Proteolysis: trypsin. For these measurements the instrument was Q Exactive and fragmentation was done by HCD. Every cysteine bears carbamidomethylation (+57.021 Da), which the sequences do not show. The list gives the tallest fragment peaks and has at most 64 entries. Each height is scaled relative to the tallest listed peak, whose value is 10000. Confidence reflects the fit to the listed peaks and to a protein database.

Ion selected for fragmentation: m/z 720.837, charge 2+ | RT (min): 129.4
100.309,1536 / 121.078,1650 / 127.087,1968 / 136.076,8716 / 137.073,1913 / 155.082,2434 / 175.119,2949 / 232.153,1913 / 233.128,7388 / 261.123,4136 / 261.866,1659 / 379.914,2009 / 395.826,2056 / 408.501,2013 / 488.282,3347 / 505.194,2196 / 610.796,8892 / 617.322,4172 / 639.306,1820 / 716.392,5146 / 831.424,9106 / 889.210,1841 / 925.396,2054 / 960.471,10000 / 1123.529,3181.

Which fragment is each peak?
y1: 175.12
y4: 488.28
y5: 617.32
y6: 716.39
y7: 831.42
y8: 960.47
y9: 1123.53
y10^2: 610.80
y11^2: 639.31
internal GP-28: 127.09
internal GP: 155.08
internal PY-28: 233.13
internal PY: 261.12
internal PYED: 505.19
imm(Y): 136.08

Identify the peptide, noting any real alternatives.
YGPYEDVEALER
Estimated confidence: confident
Competing matches: -

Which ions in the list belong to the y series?
y1, y4, y5, y6, y7, y8, y9, y10 and y11.

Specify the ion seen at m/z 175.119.
The signal at m/z 175.119 corresponds to y1, namely the last residue (R), charge 1+.